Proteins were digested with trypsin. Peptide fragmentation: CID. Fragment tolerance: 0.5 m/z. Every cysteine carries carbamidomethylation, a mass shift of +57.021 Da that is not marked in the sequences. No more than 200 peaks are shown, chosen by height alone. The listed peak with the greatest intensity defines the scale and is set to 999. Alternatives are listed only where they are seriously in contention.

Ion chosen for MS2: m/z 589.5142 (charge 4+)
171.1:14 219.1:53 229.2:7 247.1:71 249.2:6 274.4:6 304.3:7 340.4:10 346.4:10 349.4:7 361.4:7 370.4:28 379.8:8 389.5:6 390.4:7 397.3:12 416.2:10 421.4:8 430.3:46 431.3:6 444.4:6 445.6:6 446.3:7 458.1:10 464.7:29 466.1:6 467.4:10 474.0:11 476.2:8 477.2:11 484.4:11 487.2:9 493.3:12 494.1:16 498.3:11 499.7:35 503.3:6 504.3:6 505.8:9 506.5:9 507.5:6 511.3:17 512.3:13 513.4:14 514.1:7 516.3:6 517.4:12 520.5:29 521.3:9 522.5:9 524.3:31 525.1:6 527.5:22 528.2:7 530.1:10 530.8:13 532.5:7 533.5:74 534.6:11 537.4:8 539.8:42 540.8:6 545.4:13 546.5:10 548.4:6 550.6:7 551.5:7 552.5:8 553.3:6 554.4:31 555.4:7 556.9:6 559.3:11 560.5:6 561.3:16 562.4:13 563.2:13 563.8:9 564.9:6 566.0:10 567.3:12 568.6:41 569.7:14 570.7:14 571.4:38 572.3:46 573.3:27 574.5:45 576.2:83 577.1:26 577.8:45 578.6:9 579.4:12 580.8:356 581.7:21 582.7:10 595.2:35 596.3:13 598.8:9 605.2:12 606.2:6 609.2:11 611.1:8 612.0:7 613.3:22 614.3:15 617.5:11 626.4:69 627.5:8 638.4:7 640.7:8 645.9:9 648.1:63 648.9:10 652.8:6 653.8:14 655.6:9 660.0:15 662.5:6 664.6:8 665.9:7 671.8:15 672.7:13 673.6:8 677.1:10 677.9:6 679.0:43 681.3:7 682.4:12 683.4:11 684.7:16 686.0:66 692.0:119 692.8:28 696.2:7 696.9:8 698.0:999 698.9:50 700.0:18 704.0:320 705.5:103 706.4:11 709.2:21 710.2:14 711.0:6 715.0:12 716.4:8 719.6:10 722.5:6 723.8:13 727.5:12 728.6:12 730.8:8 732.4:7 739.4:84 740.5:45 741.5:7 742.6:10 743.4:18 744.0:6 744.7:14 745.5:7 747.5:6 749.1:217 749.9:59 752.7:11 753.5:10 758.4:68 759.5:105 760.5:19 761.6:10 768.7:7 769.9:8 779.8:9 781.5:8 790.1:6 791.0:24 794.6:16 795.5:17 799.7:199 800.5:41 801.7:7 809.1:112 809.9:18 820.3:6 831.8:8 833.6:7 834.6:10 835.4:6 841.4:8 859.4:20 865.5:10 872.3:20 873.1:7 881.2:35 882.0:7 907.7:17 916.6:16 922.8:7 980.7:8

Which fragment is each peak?
a2 = 219.1, b2 = 247.1, b5 = 524.3, b5 isotope = 525.1, y10++ = 574.5, b6 = 595.2, b6 isotope = 596.3, y5 = 626.4, y5 isotope = 627.5, y11++ = 648.1, y19-H2O+++ = 698.0, y19+++ = 704.0, y12++ = 705.5, y6 = 739.4, y6 isotope = 740.5, y13++ = 749.1, b7 = 758.4, b14++ = 759.5, y14++ = 799.7, b15++ = 809.1, y15++ = 881.2

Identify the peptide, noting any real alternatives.
DMGGYAYTSDFTHAVIDNLQH [99%]

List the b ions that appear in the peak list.
b2, b5, b6, b7, b14 and b15.